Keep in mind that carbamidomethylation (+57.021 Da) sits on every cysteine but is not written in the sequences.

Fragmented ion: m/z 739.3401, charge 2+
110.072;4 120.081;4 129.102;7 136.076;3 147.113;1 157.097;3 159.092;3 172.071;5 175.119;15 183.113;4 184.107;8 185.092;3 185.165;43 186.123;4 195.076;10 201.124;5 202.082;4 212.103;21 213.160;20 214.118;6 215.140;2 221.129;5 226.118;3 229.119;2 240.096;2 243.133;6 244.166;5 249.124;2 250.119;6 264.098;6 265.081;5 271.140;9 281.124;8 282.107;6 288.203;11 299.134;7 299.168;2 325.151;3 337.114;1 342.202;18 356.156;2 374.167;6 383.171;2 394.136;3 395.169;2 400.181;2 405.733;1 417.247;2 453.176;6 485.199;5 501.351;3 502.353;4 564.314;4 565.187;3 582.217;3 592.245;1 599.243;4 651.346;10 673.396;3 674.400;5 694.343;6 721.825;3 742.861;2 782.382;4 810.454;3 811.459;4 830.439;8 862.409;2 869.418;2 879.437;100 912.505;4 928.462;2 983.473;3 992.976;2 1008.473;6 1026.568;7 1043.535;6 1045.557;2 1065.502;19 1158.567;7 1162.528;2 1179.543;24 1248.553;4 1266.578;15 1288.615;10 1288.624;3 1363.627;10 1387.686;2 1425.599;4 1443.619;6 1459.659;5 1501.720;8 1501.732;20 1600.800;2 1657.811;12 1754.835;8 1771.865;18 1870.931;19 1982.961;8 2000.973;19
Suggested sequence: NPSNGEPMSFELR
Chance of being right: 99%
Runners-up: none close
PTMs: none | Theoretical neutral mass: 1476.6667 Da | Mass error: -0.7 ppm | Explained intensity: 46% | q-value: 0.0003 | Protein match: Uncharacterized protein (NEMVEDRAFT_v1g246962, A7SRM2) | Protein positions: 189-201 | Protein's organism: Nematostella vectensis
Labelled peaks: 120.081: imm(F), 157.097: internal PS-CO, 172.071: internal NG, 175.119: y1, 184.107: a2, 185.092: internal PS, 195.076: b2-NH3, 202.082: internal SN, 212.103: b2, 215.140: internal EL-CO, 243.133: internal EL, 271.140: a3, 281.124: b3-H2O, 282.107: b3-NH3, 288.203: y2, 299.134: b3, 356.156: internal PSNG, 395.169: b4-H2O, 417.247: y3, 453.176: b5-NH3, 485.199: internal PSNGE, 564.314: y4, 582.217: b6-NH3, 592.245: internal PMSFE, 599.243: b6, 651.346: y5, 782.382: y6, 862.409: y7-NH3, 879.437: y7, 1008.473: y8, 1065.502: y9, 1162.528: y10-NH3, 1179.543: y10, 1266.578: y11, 1363.627: y12

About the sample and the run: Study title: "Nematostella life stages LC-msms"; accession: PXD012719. Taxon: Nematostella vectensis. Proteolysis was carried out with trypsin. The instrument was Q Exactive. These are deconvoluted peaks, so an ion of higher charge, the precursor included, can appear at its 1+ m/z.